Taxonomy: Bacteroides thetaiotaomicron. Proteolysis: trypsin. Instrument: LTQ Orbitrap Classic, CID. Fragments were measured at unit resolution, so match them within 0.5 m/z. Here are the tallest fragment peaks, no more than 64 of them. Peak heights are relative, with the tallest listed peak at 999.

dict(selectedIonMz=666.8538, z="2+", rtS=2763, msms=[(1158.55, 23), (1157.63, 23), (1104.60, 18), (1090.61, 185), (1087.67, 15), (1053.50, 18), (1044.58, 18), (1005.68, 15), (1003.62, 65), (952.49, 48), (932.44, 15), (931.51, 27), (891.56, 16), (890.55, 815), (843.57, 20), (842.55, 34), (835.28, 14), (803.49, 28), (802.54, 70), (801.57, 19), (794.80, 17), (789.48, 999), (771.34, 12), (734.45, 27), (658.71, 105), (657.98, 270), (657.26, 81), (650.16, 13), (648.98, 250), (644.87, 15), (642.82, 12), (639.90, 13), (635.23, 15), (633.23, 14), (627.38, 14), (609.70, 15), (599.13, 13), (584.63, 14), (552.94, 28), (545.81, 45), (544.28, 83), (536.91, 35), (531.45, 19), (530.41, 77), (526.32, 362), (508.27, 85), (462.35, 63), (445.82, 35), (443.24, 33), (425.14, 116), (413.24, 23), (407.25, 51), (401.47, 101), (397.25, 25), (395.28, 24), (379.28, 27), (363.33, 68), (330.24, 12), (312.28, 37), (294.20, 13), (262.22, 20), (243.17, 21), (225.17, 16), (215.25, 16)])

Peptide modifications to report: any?
No.

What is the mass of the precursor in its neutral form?
It is 1331.693 Da, since (m/z − 1.00728) × 2 gives that value.

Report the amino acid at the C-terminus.
Arginine, i.e. R.

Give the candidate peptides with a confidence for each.
ELSITPTEVTSR
Certainty: 99%
Not ruled out: none

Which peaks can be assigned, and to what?
b(2) 243.17; y(2) 262.22; b(3)-H2O 312.28; y(3) 363.33; y(7) 2+ 395.28; b(4) 443.24; y(8) 2+ 445.82; y(4) 462.35; b(5)-H2O 526.32; b(5) 544.28; y(10) 2+ 545.81; precursor-H2O 2+ 657.98; y(7) 789.48; y(8) 890.55; y(8) M+1 891.56; b(9)-H2O 952.49; y(9) 1003.62; y(10) 1090.61

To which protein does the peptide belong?
DUF4292 domain-containing protein (K0H07_27700, A0AAW4ZB31), residues 165 to 176 (shared; other genes: 6).

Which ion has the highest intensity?
Ion y(7) is the peak at m/z 789.48: the last 7 residues (PTEVTSR), charge 1+.

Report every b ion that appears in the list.
b2, b4 and b5.

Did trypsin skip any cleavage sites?
None present.